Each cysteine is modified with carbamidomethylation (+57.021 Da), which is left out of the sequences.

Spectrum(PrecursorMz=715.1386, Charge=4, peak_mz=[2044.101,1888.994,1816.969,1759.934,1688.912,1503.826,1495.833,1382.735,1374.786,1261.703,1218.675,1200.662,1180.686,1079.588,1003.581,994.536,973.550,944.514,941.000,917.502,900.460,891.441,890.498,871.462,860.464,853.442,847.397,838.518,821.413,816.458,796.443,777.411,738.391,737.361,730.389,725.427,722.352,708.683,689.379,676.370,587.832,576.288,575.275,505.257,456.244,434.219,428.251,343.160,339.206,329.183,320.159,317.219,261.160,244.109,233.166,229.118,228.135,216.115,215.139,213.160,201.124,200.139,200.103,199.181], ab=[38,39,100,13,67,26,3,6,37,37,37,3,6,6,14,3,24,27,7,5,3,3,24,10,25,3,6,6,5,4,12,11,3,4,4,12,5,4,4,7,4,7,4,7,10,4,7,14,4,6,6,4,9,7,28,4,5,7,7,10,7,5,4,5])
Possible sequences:
1. GWGTSVIIGVAGAGQEISTRPFQLVTGR, good, 90%
Formula: C127H205N37O38
Share of listed intensity explained: 51%
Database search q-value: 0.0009
Organism: Danio rerio
Observed mass: 2856.525 Da
Labelled peaks: y8 = 917.502, y10²⁺ = 587.832, y11 = 1261.703, y12 = 1374.786, y13 = 1503.826, y14²⁺ = 816.458, y15 = 1688.912, y16 = 1759.934, y17 = 1816.969, y18²⁺ = 944.514, y20 = 2044.101, b2 = 244.109, b9 = 871.462, y17-NH3²⁺ = 900.460, b8-H2O = 796.443, b9-H2O = 853.442, a2 = 216.115, internal-AGA = 200.103, internal-IS = 201.124, internal-VI = 213.160, internal-GVA = 228.135

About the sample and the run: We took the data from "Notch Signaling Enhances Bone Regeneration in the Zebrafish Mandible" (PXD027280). The sample derives from Danio rerio. Conditions of this sample: material: regenerating mandible tissue. The proteins had been digested by trypsin. Instrument used: Q Exactive HF. Processing: isotope clusters collapsed and converted to charge 1; other peaks left as measured.